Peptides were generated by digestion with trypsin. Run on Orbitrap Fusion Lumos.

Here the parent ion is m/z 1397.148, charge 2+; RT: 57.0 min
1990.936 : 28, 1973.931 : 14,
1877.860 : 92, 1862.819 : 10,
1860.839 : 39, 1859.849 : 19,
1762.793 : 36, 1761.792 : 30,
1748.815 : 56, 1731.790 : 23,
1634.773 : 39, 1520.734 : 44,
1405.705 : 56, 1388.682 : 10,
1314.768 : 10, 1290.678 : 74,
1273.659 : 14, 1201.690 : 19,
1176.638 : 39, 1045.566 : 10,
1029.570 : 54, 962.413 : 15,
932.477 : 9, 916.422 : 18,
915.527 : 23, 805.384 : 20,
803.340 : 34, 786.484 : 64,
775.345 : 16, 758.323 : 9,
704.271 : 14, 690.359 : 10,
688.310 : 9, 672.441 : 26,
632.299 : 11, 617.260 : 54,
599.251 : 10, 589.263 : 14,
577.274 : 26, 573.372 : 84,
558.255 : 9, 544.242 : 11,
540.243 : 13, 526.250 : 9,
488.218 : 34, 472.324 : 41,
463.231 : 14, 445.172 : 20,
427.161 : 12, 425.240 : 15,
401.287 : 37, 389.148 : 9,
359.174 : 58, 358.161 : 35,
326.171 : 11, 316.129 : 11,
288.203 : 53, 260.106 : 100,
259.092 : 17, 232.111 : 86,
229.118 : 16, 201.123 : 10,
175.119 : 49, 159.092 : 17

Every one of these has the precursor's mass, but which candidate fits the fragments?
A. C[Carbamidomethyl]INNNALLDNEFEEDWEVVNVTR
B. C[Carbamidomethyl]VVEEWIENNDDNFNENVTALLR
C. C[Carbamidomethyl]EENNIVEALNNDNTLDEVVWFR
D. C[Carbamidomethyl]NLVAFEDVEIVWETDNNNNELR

C[Carbamidomethyl]VVEEWIENNDDNFNENVTALLR (B). Count the b and y ions that match: 1 for A, 23 for B, 1 for C and 2 for D.

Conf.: firm
Marked peaks: immonium W at 159.09; y1+ at 175.12; int(VT) at 201.12; int(VE) at 229.12; a2+ at 232.11; int(EE) at 259.09; b2+ at 260.11; y2+ at 288.20; int(EW) at 316.13; int(VEE) at 358.16; b3+ at 359.17; y3+ at 401.29; int(EEW-H2O) at 427.16; int(EEW) at 445.17; y4+ at 472.32; b4+ at 488.22; int(VEEW) at 544.24; int(EEWI) at 558.26; y5+ at 573.37; a5+ at 589.26; b5-H2O+ at 599.25; b5+ at 617.26; y6+ at 672.44; a6+ at 775.35; y7+ at 786.48; b6+ at 803.34; y8+ at 915.53; b7+ at 916.42; y9+ at 1029.57; y10+ at 1176.64; y11-NH3+ at 1273.66; y11+ at 1290.68; y12-NH3+ at 1388.68; y12+ at 1405.71; y13+ at 1520.73; y14+ at 1634.77; y15-NH3+ at 1731.79; y15+ at 1748.82; y16-H2O+ at 1859.85; y16-NH3+ at 1860.84; y16+ at 1877.86; y17-NH3+ at 1973.93; y17+ at 1990.94